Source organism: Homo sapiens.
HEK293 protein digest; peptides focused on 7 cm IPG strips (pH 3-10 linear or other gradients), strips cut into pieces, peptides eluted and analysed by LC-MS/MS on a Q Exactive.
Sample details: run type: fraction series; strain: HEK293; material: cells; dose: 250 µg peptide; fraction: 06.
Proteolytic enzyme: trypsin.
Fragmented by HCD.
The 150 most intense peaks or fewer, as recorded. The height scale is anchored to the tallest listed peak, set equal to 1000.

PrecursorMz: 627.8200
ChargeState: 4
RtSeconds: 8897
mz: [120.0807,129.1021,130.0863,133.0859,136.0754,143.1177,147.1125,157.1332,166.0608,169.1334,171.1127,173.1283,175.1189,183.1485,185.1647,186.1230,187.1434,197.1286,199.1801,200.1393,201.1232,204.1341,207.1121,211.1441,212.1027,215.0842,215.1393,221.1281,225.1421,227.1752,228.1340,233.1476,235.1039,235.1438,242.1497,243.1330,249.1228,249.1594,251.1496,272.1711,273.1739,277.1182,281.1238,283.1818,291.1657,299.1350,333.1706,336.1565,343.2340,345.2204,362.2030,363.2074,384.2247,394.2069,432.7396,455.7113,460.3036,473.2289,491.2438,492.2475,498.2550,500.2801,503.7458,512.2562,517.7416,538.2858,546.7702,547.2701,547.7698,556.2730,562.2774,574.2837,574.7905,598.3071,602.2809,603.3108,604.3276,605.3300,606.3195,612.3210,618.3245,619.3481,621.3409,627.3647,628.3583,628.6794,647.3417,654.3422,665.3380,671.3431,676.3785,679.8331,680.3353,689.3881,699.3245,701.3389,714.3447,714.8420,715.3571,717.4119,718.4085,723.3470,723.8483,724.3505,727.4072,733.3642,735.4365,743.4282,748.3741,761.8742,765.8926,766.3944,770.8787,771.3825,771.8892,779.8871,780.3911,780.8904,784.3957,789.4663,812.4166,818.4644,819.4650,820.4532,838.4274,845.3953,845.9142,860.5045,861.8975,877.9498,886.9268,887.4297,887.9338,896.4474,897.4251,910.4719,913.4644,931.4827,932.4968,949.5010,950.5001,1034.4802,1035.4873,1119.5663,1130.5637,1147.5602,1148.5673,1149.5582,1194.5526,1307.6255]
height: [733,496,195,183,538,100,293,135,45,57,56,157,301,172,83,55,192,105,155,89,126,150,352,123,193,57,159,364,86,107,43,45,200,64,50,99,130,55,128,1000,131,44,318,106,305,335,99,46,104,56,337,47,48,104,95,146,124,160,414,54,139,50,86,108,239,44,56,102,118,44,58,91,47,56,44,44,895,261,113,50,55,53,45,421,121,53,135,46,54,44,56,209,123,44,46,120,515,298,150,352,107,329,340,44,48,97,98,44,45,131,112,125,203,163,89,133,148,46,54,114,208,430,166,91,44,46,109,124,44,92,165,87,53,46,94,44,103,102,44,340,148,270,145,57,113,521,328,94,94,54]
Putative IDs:
- SFTPHQQAHIPNSIMTILEASGK at M+1 (highly likely, 90%)
PTMs: none
Share of listed intensity explained: 62%
Bonds covered: 16 of 22
Source protein: Symplekin (SYMPK, Q92797)
Position in protein: 1081-1103
Taxon: Homo sapiens
Observed mass: 2507.251 Da (M+1 peak)
Stretches of unproven order: S1-F2, P4-A8, P11-N12
Matched peaks: 120.0807 imm F | 129.1021 y1-H2O | 130.0863 y1-NH3 | 147.1125 y1 | 173.1283 internal-SI-CO | 183.1485 internal-IP-CO | 186.1230 y2-H2O | 187.1434 internal-TI-CO | 197.1286 internal-TI-H2O | 199.1801 internal-IL-CO | 201.1232 internal-SI | 204.1341 y2 | 207.1121 a2 | 211.1441 internal-IP | 212.1027 internal-PN | 215.1393 internal-TI | 221.1281 internal-FT-CO | 227.1752 internal-IL | 235.1039 b2 | 243.1330 internal-LE | 249.1228 internal-FT | 251.1496 internal-HI | 281.1238 internal-PNS-H2O | 291.1657 y3 | 299.1350 internal-PNS | 336.1565 b3 | 362.2030 y4 | 363.2074 y4 iso1 | 473.2289 y5-H2O | 491.2438 y5 | 492.2475 y5 iso1 | 517.7416 b9^2 | 574.2837 b10^2 | 574.7905 b10^2 iso1 | 604.3276 y6 | 605.3300 y6 iso1 | 679.8331 b12^2 | 680.3353 b12^2 iso1 | 714.3447 b13-H2O^2 | 714.8420 b13-H2O^2 iso1 | 717.4119 y7 | 718.4085 y7 iso1 | 723.3470 b13^2 | 723.8483 b13^2 iso1 | 724.3505 b13^2 iso2 | 770.8787 b14-H2O^2 | 771.3825 b14-H2O^2 iso1 | 771.8892 b14-H2O^2 iso2 | 779.8871 b14^2 | 780.3911 b14^2 iso1 | 780.8904 b14^2 iso2 | 818.4644 y8 | 819.4650 y8 iso1 | 886.9268 b16-H2O^2 | 887.4297 b16-H2O^2 iso1 | 887.9338 b16-H2O^2 iso2 | 897.4251 b8 | 931.4827 y9-H2O | 949.5010 y9 | 950.5001 y9 iso1 | 1034.4802 b9 | 1035.4873 b9 iso1 | 1119.5663 a10 | 1147.5602 b10 | 1148.5673 b10 iso1